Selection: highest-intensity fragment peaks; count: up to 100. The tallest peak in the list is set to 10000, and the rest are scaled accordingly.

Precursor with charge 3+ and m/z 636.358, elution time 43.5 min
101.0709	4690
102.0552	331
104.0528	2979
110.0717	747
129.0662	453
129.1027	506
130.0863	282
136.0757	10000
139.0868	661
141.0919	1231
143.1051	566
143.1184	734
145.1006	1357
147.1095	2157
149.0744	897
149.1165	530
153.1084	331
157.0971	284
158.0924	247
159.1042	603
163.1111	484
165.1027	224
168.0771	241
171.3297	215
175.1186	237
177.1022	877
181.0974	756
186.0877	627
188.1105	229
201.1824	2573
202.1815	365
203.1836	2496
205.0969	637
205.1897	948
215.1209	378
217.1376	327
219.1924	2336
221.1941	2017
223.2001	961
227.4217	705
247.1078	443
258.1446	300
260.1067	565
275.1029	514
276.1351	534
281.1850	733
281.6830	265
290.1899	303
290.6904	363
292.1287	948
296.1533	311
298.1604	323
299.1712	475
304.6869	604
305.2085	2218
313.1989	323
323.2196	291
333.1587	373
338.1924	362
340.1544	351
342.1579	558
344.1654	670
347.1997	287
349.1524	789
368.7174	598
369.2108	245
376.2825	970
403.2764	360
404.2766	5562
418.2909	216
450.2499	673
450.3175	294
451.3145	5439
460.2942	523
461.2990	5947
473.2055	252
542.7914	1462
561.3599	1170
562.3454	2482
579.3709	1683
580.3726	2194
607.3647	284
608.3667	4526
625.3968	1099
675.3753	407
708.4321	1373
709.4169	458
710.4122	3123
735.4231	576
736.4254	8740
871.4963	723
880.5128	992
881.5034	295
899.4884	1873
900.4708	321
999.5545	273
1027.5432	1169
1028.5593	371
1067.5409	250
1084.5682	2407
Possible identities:
* (itraq8)-VGFQYQGIMQK(itraq8)	near certain
Chemical formula: C73[13C]14H139N21[15N]2O22S
Theoretical neutral mass: 1906.0596 Da
Intensity explained: 63%
Backbone bonds with an ion: 10 of 10
Order not shown by the fragments: none
Peak labels: 451.3145 y1 | 579.3709 y2 | 290.1899 y2^2 | 710.4122 y3 | 880.5128 y5 | 404.2766 b1 | 461.2990 b2 | 608.3667 b3 | 736.4254 b4 | 899.4884 b5 | 1027.5432 b6 | 1084.5682 b7 | 561.3599 y2-18 | 562.3454 y2-17 | 347.1997 y3-17^2 | 1067.5409 b7-17 | 376.2825 a1 | 580.3726 a3 | 708.4321 a4 | 871.4963 a5 | 999.5545 a6 | 158.0924 internal QG-28 | 177.1022 internal GF-28 | 186.0877 internal QG | 205.0969 internal GF | 260.1067 internal MQ | 292.1287 internal QY | 299.1712 internal QGI | 101.0709 immonium Q | 104.0528 immonium M | 136.0757 immonium Y | 305.2085 tag ion

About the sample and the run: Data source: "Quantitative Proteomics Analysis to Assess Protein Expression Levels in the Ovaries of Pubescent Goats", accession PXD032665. Biological source: Capra hircus. Conditions of this sample: strain: Anhui white goat; material: ovary; itraq mix: prepubertal and pubertal ovaries. Digestion was done with trypsin. The instrument in this experiment was Q Exactive HF.